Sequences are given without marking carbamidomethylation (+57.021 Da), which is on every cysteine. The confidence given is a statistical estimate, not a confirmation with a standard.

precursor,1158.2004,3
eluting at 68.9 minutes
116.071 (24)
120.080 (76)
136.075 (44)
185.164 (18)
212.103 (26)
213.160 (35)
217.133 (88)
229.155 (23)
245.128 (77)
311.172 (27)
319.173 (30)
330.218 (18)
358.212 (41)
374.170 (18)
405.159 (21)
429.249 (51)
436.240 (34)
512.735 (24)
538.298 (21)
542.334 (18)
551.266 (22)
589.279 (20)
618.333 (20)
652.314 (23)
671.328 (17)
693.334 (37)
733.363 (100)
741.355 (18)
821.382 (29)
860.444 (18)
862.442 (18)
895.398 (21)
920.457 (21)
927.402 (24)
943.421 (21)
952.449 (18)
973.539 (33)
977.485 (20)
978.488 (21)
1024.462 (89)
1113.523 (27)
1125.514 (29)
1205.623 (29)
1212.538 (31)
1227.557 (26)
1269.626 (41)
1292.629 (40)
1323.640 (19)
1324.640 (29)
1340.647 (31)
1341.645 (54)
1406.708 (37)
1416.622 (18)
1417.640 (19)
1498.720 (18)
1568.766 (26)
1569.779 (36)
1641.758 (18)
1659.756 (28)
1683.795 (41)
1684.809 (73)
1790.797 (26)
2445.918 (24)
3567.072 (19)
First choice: RTNVFDPFSLDLYDPFEGFSTPSGMTN[Deamidated]TTSK
Chance of being right: 90%
Mods: deamidation on N27 | Precursor mass error: -0.7 ppm | Bonds covered: 14 of 30 | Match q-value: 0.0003 | From protein: (rape) hypothetical protein (DARMORV10_C03P70550.1, A0A816IQ34) | Protein positions: 12-42 | Protein's organism: Brassica napus | Neutral mass: 3471.579 Da | Residues whose order the peaks leave open: R1-F5, P7-F8, S9-D11, L12-Y13, P15-E17, G18-F19, S23-M25, T28-K31
Assigned peaks: b6 = 733.36, y10 = 1024.46, immonium F = 120.08, b14 isotope = 1684.81, immonium Y = 136.08, b14 = 1683.80, b11 = 1292.63, b13 isotope = 1569.78, y4 = 436.24, y12 = 1212.54, y11 = 1125.51, b13 = 1568.77, y10++ = 512.74, y9 = 927.40, y6 = 652.31, y5 = 551.27, b8 isotope = 978.49, y17++ = 895.40, internal N[Deamidated]TTS = 405.16, b8 = 977.49, b5 = 618.33, internal PFE = 374.17, y14 = 1416.62

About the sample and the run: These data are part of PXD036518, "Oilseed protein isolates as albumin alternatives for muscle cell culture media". Proteolysis: trypsin. These are HCD spectra acquired on Orbitrap Exploris 480.